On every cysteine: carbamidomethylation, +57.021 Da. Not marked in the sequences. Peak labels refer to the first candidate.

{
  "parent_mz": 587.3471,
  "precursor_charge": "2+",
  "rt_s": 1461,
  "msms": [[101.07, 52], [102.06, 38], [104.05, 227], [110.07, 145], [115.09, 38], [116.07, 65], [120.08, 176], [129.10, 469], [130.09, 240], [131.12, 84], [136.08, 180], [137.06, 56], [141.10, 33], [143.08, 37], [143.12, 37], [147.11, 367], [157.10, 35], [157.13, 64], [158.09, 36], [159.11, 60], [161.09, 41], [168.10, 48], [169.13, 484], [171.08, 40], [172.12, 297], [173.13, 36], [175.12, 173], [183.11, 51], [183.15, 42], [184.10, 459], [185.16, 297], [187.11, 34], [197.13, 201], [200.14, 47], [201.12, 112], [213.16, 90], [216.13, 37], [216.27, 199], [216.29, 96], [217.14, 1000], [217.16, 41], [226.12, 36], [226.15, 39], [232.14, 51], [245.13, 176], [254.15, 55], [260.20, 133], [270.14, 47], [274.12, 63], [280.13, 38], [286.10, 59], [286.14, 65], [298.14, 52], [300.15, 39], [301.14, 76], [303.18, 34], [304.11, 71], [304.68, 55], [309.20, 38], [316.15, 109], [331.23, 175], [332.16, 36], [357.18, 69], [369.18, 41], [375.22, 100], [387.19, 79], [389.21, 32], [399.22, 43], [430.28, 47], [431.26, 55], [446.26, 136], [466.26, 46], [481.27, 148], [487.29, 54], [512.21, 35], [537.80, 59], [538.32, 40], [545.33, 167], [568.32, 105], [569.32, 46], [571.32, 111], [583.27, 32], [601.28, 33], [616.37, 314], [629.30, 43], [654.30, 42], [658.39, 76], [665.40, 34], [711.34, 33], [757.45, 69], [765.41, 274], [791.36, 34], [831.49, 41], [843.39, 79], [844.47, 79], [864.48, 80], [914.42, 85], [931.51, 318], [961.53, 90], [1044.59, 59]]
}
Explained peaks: 147.11 [y1], 375.22 [y2], 545.33 [y4], 765.41 [y6], 864.48 [y7], 961.53 [y8], 481.27 [y8 2+], 213.16 [b2], 129.10 [y1-H2O], 130.09 [y1-NH3], 185.16 [a2], 136.08 [imm Y]
Peptide: LVPVGYGIK[Succinyl]K (confident)
Elemental formula: C56H92N12O15
Calculated mass: 1172.6805 Da
Explained intensity: 23%
Backbone bonds with an ion: 6 of 9
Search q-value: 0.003
Neutral mass: 1172.680 Da
Order not shown by the fragments: L1-V2, G5-Y6, G7-I8

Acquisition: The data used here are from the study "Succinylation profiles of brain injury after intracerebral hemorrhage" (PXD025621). Sample organism: Mus musculus. Sample details: strain: C57BL/6; material: brain tissue; treatment: sham (saline injection); time: 3 days after surgery; extract: succinyllysine-enriched peptides. Proteolytic enzyme: trypsin. Acquired on Q Exactive HF with HCD.